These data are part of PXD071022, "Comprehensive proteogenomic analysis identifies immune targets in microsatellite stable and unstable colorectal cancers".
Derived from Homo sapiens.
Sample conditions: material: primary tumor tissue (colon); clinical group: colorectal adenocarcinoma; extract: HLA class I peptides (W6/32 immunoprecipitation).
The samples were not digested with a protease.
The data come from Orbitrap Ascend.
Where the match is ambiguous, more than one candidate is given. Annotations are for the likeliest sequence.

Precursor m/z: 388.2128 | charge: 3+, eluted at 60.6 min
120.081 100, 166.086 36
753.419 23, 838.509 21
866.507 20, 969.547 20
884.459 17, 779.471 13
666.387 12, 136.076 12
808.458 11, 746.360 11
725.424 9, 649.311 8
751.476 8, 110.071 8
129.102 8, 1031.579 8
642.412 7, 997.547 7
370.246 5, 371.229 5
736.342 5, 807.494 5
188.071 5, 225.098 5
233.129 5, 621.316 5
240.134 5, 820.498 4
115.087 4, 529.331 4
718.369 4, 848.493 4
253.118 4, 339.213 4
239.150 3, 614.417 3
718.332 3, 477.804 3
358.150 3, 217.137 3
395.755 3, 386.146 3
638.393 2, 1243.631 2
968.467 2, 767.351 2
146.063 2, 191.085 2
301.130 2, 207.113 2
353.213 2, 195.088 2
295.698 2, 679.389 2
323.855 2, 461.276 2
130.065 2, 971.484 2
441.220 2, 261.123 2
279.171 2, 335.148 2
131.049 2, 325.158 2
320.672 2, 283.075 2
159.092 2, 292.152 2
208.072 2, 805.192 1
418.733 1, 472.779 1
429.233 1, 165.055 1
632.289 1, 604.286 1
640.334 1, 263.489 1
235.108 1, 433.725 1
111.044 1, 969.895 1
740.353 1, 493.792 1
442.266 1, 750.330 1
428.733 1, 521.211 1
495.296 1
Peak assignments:
166.086 → y(1)
279.171 → y(2)
679.389 → y(5)
807.494 → y(6)
472.779 → y(7)^2
1031.579 → y(8)
640.334 → b(5)
320.672 → b(5)^2
753.419 → b(6)
884.459 → b(7)
997.547 → b(8)
433.725 → b(7)-H2O^2
191.085 → a(2)
725.424 → a(6)
969.547 → a(8)
225.098 → internal SH
529.331 → internal KRIM
110.071 → Imm-H
120.081 → Imm-F
Matches:
1. MSHKRIMLF - 99%
Mods: none | Calculated mass: 1161.6151 Da | Share of listed intensity explained: 48% | Bonds covered: 8 of 8 | Protein match: X-ray repair cross-complementing protein 6 (XRCC6, P12956) | Precursor neutral mass: 1161.617 Da